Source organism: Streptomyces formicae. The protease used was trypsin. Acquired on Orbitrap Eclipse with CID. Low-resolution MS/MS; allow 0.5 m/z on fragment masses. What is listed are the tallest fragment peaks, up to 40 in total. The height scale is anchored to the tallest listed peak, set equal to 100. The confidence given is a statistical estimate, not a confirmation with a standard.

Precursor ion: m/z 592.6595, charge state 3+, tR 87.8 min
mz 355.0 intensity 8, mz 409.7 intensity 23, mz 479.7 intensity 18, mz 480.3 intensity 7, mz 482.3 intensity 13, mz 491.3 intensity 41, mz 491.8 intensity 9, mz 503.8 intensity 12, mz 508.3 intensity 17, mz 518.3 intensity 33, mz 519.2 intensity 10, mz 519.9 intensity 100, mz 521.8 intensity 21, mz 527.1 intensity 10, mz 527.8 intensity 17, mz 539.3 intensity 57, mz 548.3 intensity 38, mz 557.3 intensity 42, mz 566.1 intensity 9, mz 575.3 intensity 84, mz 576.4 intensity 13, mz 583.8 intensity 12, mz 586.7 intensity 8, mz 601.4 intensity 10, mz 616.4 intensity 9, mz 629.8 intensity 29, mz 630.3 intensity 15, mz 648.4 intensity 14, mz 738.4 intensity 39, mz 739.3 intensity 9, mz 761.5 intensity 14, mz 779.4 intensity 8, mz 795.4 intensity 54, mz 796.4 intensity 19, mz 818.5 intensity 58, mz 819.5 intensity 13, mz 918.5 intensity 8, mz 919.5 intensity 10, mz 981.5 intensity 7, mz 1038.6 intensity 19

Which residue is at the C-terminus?
That is arginine (R).

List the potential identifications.
(tmtpro)-LTELGYGYGPVFR
Probability: 0.99

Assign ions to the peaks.
- b7^2, 519.9
- y5, 575.3
- b5, 818.5
- y7, 795.4
- y5-H2O, 557.3
- b6^2 or a2, 491.3
- y6, 738.4
- y4, 518.3
- b9^2 or y11^2, 629.8
- y7 isotope, 796.4
- b7, 1038.6
- y8^2, 479.7
- y9^2, 508.3
- b3, 648.4
- b4, 761.5
- b6-H2O^2, 482.3
- b5 isotope, 819.5
- y5 isotope, 576.4
- y4 isotope, 519.2
- b8^2, 601.4
- y6 isotope, 739.3
- prec-H2O^3, 586.7
- b6, 981.5

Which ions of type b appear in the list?
b3, b4, b5, b6, b7 and b8.

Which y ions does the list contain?
y4, y5, y6, y7, y8 and y9.

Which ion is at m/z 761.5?
m/z 761.5, ion b4, the first 4 residues (LTEL), charge 1+.

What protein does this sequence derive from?
Malonyl CoA-acyl carrier protein transacylase (KY5_7334, A0A291QLB3), residues 3313 to 3325.